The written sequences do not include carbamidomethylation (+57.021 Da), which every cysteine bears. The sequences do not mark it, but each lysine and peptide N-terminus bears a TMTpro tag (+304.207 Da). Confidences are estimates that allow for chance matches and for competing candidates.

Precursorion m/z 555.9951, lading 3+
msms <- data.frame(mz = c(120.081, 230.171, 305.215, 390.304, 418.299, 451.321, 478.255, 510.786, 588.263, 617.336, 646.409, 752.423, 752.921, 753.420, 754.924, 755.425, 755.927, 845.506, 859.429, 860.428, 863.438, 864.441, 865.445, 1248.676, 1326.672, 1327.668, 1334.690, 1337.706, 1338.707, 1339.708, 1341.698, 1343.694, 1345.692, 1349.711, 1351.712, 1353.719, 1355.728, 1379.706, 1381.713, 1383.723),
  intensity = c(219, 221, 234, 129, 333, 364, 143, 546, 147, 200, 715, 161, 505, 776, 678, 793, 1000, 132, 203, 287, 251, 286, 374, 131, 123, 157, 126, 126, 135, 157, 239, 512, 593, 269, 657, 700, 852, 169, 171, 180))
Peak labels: nothing assigned
Best candidate: none found
Neutral mass: 1664.963 Da

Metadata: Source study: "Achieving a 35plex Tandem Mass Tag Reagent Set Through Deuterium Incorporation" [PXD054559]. Biological source: Homo sapiens. The peptides result from digestion with trypsin. The peptide ions were fragmented by HCD.